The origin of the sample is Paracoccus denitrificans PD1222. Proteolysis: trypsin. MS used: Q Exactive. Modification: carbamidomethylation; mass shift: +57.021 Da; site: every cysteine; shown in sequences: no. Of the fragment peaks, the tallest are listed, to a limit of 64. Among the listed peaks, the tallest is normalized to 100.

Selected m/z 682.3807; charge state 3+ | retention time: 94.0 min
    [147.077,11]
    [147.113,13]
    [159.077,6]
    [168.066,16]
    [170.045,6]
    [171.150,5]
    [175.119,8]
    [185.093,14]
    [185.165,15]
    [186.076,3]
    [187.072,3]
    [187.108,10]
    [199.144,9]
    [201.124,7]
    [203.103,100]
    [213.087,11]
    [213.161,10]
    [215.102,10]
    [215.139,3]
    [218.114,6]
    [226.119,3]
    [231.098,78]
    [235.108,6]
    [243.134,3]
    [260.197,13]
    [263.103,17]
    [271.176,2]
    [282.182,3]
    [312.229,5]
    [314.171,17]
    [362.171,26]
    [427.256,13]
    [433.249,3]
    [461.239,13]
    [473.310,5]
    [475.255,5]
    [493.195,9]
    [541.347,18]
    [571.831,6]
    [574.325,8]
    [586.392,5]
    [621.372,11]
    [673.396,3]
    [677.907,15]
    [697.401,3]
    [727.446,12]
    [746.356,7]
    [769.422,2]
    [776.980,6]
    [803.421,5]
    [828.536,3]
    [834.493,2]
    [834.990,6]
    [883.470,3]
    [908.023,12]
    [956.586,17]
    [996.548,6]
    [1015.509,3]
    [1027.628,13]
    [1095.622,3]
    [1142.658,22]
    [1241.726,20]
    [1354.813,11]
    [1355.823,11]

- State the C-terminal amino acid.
  Lysine, written K.

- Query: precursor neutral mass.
  The value is 2044.120 Da, the product of (m/z − 1.00728) and 3.

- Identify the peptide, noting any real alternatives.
  1. TEFDVVLVDAGANKINVIK [99%]

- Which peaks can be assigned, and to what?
  - 203.103: a_2
- 231.098: b_2
- 362.171: int(FDV)
- 1142.658: y_11
- 1241.726: y_12
- 956.586: y_9
- 263.103: int(FD)
- 314.171: int(DVV)
- 677.907: y_13++
- 185.165: int(VL-CO)
- 1027.628: y_10
- 461.239: int(FDVV)
- 427.256: int(DVVL)
- 147.113: y_1
- 260.197: y_2
- 727.446: y_14++
- 908.023: y_17++
- 1355.823: y_13 iso1
- 213.087: b_2-H2O
- 1354.813: y_13
- 621.372: y_12++
- 213.161: int(VL)
- 215.102: int(DV)
- 187.108: int(DV-CO)
- 199.144: int(VV)
- 493.195: b_4
- 159.077: int(DA-CO)
- 235.108: int(FD-CO)
- 776.980: y_15++
- 571.831: y_11++
- 586.392: y_5
- 171.150: int(VV-CO)
- 312.229: int(VVL)
- 473.310: y_4
- 187.072: int(DA)
- 828.536: y_7
- 834.493: y_16++

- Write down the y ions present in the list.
  y1, y2, y4, y5, y7, y9, y10, y11, y12, y13, y14, y15, y16 and y17.